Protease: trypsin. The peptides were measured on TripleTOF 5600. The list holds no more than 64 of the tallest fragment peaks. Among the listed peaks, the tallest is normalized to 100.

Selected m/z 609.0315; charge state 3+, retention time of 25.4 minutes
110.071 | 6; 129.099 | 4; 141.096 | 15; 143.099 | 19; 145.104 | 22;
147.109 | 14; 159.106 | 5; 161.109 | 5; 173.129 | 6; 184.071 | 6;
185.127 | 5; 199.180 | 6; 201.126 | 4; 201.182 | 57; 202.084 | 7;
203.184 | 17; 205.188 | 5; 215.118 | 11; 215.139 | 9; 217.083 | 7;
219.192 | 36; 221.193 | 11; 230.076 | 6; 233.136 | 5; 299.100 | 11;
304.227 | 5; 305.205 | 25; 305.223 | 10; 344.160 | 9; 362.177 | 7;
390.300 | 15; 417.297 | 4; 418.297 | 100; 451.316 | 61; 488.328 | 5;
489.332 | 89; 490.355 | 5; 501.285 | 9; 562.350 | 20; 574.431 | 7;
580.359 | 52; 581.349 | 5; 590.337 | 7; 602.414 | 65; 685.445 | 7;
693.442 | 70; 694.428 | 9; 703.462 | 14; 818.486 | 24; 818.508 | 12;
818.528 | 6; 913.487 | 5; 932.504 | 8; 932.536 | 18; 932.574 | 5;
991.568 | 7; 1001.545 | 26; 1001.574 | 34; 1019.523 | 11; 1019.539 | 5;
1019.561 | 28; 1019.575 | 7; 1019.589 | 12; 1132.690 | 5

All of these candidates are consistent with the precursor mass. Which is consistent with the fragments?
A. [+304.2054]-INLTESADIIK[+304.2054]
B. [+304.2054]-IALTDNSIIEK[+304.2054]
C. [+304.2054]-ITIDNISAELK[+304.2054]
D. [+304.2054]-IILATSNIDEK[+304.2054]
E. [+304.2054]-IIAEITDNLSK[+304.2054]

The answer is B.

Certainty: near certain, 99%
Fragment matches: 185.13 -> internal AL; 215.14 -> internal LT; 217.08 -> internal TD; 230.08 -> internal DN; 390.30 -> a1+; 418.30 -> b1+; 451.32 -> y1+; 489.33 -> b2+; 562.35 -> y2-H2O+; 580.36 -> y2+; 602.41 -> b3+; 685.45 -> b4-H2O+; 693.44 -> y3+; 703.46 -> b4+; 818.49 -> b5+; 932.54 -> b6+; 991.57 -> a7+; 1001.55 -> b7-H2O+; 1019.56 -> b7+